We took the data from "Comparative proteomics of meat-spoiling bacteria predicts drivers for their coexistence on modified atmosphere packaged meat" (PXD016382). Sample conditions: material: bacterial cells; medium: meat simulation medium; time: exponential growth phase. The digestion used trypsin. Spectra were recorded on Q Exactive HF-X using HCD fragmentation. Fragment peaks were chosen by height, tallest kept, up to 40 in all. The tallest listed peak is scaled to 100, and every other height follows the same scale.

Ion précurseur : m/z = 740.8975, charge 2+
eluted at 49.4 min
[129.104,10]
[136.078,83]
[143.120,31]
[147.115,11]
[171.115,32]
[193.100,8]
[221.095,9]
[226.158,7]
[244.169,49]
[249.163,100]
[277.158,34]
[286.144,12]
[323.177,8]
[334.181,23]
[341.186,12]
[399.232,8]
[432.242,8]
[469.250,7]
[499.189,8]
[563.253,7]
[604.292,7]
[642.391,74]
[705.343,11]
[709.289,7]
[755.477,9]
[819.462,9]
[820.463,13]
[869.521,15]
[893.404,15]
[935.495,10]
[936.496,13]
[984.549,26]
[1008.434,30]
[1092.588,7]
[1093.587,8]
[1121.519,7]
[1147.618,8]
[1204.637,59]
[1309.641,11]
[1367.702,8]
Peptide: IYGYDNLPSTLPK, probability 99%
PTMs: none
Molecular formula: C69H105N15O21
Calculated monoisotopic mass: 1479.7609 Da
Matched intensity: 70%
Cleavages seen: 9 of 12
Protein: Phenylalanine--tRNA ligase beta subunit (pheT, A0A1D2L887)
Residues: 477-489
Precursor neutral mass: 1479.780 Da
Order not shown by the fragments: P8-L11
Fragment assignments:
mz,ion
129.104,y_1-H2O+
136.078,immonium Y
147.115,y_1+
193.100,YG-CO internal
221.095,YG internal
226.158,y_2-H2O+
244.169,y_2+
249.163,a_2+
277.158,b_2+
286.144,PST internal
334.181,b_3+
399.232,LPST internal
499.189,YGYD internal
642.391,y_6+
709.289,b_6-NH3+
755.477,y_7+
869.521,y_8+
984.549,y_9+
1147.618,y_10+
1204.637,y_11+
1367.702,y_12+
Looks chimeric with: AVTSIDGMTGDWAR (2+, m/z 740.36): b_2+ 171.115, y_3+ 432.242, y_5+ 604.292, y_6+ 705.343, y_8+ 893.404, y_9+ 1008.434, y_10+ 1121.519